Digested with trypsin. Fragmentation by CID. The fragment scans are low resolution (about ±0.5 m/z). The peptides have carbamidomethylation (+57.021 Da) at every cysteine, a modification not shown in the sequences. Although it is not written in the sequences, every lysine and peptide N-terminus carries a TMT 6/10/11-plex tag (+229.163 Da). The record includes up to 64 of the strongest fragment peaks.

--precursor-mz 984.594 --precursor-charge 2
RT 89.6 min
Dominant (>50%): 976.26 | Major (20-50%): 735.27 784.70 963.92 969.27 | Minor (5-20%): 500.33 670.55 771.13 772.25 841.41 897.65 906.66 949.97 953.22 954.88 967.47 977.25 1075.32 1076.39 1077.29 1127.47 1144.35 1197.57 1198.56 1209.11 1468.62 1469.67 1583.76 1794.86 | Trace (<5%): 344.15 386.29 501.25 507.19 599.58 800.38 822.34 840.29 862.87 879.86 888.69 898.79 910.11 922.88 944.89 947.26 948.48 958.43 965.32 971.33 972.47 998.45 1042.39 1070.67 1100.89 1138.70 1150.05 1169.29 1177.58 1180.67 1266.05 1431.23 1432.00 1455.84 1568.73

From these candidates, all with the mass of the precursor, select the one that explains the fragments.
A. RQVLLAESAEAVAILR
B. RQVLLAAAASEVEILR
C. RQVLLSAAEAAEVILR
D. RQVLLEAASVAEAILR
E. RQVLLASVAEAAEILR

C, RQVLLSAAEAAEVILR. Compare the matched b and y ions: 8 for A, 6 for B, 13 for C, 8 for D and 6 for E.

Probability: 99%
Peak identities:
y4 500.33
y7 +AAE 771.13
y9 +AE 971.33
y10 +A 1042.39
b1 +R 386.29
b9 1197.57
b12 +AAE 1468.62
b12^2+ 735.27
b13^2+ +V 784.70
b15^2+ +IL 897.65
b5-NH3 822.34
b9-NH3 1180.67
parent-NH3^2+ 976.26
y4 isotope 501.25